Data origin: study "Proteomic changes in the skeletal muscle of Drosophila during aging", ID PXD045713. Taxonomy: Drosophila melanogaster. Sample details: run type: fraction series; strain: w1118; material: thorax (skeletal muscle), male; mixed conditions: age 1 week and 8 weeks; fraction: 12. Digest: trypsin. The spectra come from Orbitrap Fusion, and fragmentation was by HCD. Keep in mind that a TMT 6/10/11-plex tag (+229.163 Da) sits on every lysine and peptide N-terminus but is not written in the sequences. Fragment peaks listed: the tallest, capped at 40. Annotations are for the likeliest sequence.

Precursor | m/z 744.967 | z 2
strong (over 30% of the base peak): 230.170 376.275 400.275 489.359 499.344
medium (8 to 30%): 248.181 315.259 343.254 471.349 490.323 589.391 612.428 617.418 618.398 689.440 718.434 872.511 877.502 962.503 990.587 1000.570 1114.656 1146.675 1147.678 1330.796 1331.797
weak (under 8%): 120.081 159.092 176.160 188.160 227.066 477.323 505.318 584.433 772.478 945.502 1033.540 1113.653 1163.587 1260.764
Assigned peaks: intact tag 230.17, a1 315.26, b1 343.25, y1 376.28, b2 400.28, a3 471.35, y2 489.36, b3 499.34, a4 584.43, b4 612.43, y3 617.42, b6 872.51, y5 877.50, y6 990.59, b7 1000.57, b8 1113.65, b8+i 1114.66, y8 1146.68, y8+i 1147.68
Call: LGVIMEQIK
Probability: 99%
Mods: only the fixed ones
Backbone bonds with an ion: 7 of 8
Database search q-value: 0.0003
Measured neutral mass: 1487.919 Da
Residues the ladder does not order: M5-E6